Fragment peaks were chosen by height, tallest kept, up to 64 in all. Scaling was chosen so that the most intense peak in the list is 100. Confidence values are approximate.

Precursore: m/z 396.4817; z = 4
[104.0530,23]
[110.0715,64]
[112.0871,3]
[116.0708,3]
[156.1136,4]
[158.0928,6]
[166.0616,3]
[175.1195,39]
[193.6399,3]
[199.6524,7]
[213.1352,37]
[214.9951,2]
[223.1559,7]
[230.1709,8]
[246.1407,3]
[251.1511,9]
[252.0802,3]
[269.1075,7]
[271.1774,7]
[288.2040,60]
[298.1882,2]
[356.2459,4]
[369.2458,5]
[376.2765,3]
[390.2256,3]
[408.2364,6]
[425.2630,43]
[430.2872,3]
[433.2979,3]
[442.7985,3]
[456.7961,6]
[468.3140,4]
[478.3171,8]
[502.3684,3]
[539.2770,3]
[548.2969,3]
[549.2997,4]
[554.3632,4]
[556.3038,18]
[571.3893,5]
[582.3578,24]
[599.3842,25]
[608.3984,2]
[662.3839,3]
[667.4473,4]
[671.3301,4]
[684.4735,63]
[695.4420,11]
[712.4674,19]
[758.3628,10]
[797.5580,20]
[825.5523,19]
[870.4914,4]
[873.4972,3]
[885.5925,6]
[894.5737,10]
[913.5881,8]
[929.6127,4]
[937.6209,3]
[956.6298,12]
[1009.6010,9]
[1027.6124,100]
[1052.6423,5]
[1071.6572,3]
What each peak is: 175.1195 y1 +R, 288.2040 y2 +L, 425.2630 y3 +H, 213.1352 y3²⁺, 556.3038 y4 +M, 671.3301 y5 +D, 758.3628 y6 +S, 193.6399 b1²⁺ +(+229.16)-R, 599.3842 b3 +VN, 712.4674 b4 +I, 825.5523 b5 +L, 456.7961 b6²⁺ +S, 1027.6124 b7 +D, 158.0928 y1-NH3, 271.1774 y2-NH3, 408.2364 y3-NH3, 539.2770 y4-NH3, 468.3140 b2-NH3, 582.3578 b3-NH3, 695.4420 b4-NH3, 894.5737 b6-H2O, 1009.6010 b7-H2O, 571.3893 a3, 684.4735 a4, 797.5580 a5, 223.1559 internal-HL-CO, 251.1511 internal-HL, 269.1075 internal-MH, 104.0530 immonium M, 110.0715 immonium H, 112.0871 immonium R-NH3, 230.1709 intact tag
Candidate: (+229.16)-RVNILSDMHLR
Certainty: confident
Mass error: +0.0 ppm
Cleavages seen: 9 of 10
Protein match: RNA-binding protein FXR1 (FXR1, P51114)
Position in protein: 180-190
Species: Homo sapiens
Observed mass: 1581.898 Da
Residues the ladder does not order: V2-N3

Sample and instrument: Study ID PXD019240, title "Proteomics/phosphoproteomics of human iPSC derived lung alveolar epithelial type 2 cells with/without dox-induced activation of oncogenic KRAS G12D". The sample comes from Homo sapiens. Recorded for this sample: strain: iPSC line with NKX2-1 GFP and SFTPC tdTomato reporters; material: iPSC-derived alveolar epithelial type 2 cells; genotype: doxycycline-inducible KRAS G12D in AAVS1; extract: whole proteome; tmt mix: doxycycline vs vehicle. Proteolytic enzyme: trypsin. These spectra were measured on Q Exactive HF-X. Fragment m/z values are singly charged equivalents where a charge could be assigned, and as recorded otherwise.